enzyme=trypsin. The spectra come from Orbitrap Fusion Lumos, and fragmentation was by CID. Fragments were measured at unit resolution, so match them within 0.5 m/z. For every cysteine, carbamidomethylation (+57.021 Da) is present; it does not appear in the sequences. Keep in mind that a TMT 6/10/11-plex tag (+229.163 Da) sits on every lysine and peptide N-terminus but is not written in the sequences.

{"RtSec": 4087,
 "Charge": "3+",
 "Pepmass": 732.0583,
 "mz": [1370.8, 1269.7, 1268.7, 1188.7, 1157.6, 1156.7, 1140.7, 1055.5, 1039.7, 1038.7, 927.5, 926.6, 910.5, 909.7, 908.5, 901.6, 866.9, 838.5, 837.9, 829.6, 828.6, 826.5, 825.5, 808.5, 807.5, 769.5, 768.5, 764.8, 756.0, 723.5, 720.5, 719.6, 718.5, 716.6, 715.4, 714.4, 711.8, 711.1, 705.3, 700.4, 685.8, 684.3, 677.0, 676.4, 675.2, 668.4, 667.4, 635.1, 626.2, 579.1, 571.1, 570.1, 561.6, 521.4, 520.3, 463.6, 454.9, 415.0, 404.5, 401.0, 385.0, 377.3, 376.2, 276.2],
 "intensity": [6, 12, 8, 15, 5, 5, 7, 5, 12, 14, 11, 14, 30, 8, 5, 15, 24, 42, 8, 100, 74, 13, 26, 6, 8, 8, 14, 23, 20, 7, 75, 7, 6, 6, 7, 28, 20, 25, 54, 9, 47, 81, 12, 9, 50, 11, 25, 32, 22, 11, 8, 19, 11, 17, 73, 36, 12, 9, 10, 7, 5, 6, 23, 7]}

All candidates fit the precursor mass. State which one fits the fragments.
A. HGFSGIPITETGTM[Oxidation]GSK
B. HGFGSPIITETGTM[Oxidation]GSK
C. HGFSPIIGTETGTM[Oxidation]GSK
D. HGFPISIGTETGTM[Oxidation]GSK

It's A: HGFSGIPITETGTM[Oxidation]GSK. Matched ions (b and y): 27 for A, 24 for B, 23 for C and 23 for D.

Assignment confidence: almost certain
Annotation:
m/z 376.2: y1+
m/z 520.3: y3+
m/z 667.4: y4+
m/z 768.5: y5+
m/z 385.0: y5++
m/z 825.5: y6+
m/z 926.6: y7+
m/z 1055.5: y8+
m/z 1156.7: y9+
m/z 579.1: y9++
m/z 1269.7: y10+
m/z 684.3: y11++
m/z 828.6: b6+
m/z 415.0: b6++
m/z 1038.7: b8+
m/z 1268.7: b10+
m/z 635.1: b10++
m/z 685.8: b11++
m/z 714.4: b12++
m/z 764.8: b13++
m/z 837.9: b14++
m/z 866.9: b15++
m/z 807.5: y6-H2O+
m/z 908.5: y7-H2O+
m/z 561.6: b9-H2O++
m/z 705.3: b12-H2O++
m/z 463.6: y2+ or b7++
m/z 377.3: y1+ 13C
m/z 521.4: y3+ 13C
m/z 668.4: y4+ 13C
m/z 769.5: y5+ 13C
m/z 826.5: y6+ 13C
m/z 1157.6: y9+ 13C